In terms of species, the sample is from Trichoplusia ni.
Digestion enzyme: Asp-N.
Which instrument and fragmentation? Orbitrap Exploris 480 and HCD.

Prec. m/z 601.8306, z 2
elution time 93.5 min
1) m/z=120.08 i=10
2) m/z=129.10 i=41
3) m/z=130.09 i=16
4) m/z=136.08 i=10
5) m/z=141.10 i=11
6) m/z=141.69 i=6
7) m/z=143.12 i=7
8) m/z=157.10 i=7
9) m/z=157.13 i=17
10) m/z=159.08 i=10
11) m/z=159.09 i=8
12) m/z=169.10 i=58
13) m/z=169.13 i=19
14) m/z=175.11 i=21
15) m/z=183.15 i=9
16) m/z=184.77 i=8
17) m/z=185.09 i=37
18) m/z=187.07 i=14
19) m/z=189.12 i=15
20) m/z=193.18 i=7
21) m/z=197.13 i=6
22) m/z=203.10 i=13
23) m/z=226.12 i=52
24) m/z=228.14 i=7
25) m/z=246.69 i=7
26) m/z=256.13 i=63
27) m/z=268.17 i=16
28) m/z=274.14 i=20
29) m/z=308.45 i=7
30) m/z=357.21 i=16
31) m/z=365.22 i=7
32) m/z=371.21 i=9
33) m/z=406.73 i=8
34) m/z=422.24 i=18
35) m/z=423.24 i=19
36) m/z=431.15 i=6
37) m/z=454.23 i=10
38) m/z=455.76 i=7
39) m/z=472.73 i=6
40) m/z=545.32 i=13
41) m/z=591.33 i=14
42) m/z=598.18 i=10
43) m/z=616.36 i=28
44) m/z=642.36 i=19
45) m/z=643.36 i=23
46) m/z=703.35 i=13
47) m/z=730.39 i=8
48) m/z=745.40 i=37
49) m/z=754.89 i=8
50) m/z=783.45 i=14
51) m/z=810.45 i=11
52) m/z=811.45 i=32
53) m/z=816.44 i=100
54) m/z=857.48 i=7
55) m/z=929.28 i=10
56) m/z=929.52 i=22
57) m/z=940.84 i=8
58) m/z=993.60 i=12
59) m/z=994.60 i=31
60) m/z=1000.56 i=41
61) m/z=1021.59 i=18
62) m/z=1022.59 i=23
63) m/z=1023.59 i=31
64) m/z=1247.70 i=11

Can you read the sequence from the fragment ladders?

Precursor (2+) at m/z 601.8306: neutral mass 1201.647 Da.

y-ion series, C-terminus onward, starting at 19.018 (water plus a proton):
y ion 545.32: +526.30 = residues not identified by this step
y ion 616.36: +71.04 = A
y ion 745.40: +129.04 = E
y ion 816.44: +71.04 = A
y ion 929.52: +113.08 = L/I
y ion 1000.56: +71.04 = A
Whole peptide (MH+) minus the last y ion: 202.09 = a gap that may be A + M, or T + T (this step gives no order)

Here is the b series, read from the N-terminus and starting from a proton (1.007):
b2 203.10: +202.09 = a gap that may be A + M, or T + T (this step gives no order)
b3 274.14: +71.04 = A

Partial sequence: (202.09 Da)ALAEA(526.30 Da). L stands for leucine or isoleucine, which have the same mass.

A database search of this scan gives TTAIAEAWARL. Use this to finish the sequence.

TT accounts for the 202.09 gap (calc. 202.095).
WARL accounts for the 526.30 gap (calc. 526.302).
The whole peptide comes to 1201.646 Da, against 1201.647 measured.

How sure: high
Explained peaks:
mz,ion
545.32,y4
616.36,y5
745.40,y6
816.44,y7
929.52,y8
1000.56,y9
203.10,b2
274.14,b3
185.09,b2-H2O
256.13,b3-H2O
175.11,a2
357.21,int. TAIA
159.09,immonium W